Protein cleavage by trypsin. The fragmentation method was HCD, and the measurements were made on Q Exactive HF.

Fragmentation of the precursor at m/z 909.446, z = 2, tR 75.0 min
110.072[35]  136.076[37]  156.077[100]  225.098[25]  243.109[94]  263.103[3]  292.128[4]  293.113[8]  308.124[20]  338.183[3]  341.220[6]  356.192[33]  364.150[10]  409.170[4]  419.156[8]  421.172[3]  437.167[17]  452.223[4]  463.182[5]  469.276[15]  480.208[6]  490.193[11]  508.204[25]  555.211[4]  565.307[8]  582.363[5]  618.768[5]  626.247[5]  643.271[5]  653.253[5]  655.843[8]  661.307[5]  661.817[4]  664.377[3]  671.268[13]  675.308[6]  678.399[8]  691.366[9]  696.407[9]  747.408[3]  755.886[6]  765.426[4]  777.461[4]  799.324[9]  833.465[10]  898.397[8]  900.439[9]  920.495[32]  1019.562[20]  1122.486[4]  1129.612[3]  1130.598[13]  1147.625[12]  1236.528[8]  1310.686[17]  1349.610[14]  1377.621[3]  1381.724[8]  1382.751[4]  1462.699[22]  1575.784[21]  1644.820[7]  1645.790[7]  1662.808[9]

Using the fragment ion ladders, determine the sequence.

Precursor (2+) at m/z 909.446: neutral mass 1816.877 Da.

The y series is read from the C-terminus and starts from water plus a proton (19.018):
y1 156.077: +137.059 = H
y2 243.109: +87.032 = S
y3 356.192: +113.083 = L/I
y4 469.276: +113.084 = L/I
y5 582.363: +113.087 = L/I
y6 696.407: +114.044 = N
y7 833.465: +137.058 = H
y8 920.495: +87.030 = S
y9 1019.562: +99.067 = V
y10 1147.625: +128.063 = Q
y11 1310.686: +163.061 = Y
y12 1381.724: +71.038 = A
Step from the last y ion to MH+: 436.16 = a gap, not read here

Here is the b series, read from the N-terminus and starting from a proton (1.007):
b ion 308.124: +307.117 = a gap, perhaps C(+57.02) + F
b ion 437.167: +129.043 = E
b ion 508.204: +71.037 = A
b ion 671.268: +163.064 = Y
b ion 799.324: +128.056 = Q
b ion 898.397: +99.073 = V
b ion 1122.486: +224.089 = a gap, perhaps H + S
b ion 1236.528: +114.042 = N
b ion 1349.610: +113.082 = L/I
b ion 1462.699: +113.089 = L/I
b ion 1575.784: +113.085 = L/I
b ion 1662.808: +87.024 = S
From the end of the b ladder to the whole peptide (MH+, less water): 137.07 = H

Reading, N- to C-terminus: (307.117 Da)EAYQVSHNLLLSH (unresolved stretches are given as masses). L = Leu or Ile.

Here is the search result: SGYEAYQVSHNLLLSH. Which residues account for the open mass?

The gap of 307.117 is SGY, calculated 307.117.
The whole peptide comes to 1816.874 Da, against 1816.877 measured.

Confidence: 0.99
Interpreted peaks:
imm(H): 110.072
imm(Y): 136.076
y1: 156.077
y2-H2O: 225.098
y2: 243.109
int YQ: 292.128
int YE: 293.113
b3: 308.124
y3-H2O: 338.183
int NLL: 341.220
y3: 356.192
int YEA: 364.150
a4: 409.170
b4-H2O: 419.156
int GYEA: 421.172
b4: 437.167
int QVSH: 452.223
y4: 469.276
a5: 480.208
b5-H2O: 490.193
b5: 508.204
y10-H2O++: 565.307
y5: 582.363
b11++: 618.768
a6: 643.271
b6-H2O: 653.253
y11++: 655.843
b6: 671.268
b12++: 675.308
y6-H2O: 678.399
y12++: 691.366
y6: 696.407
y13++: 755.886
b7: 799.324
y7: 833.465
b8: 898.397
precursor-H2O++: 900.439
y8: 920.495
y9: 1019.562
b10: 1122.486
y10-H2O: 1129.612
y10-NH3: 1130.598
y10: 1147.625
b11: 1236.528
y11: 1310.686
b12: 1349.610
y12: 1381.724
b13: 1462.699
b14: 1575.784
b15-NH3: 1645.790
b15: 1662.808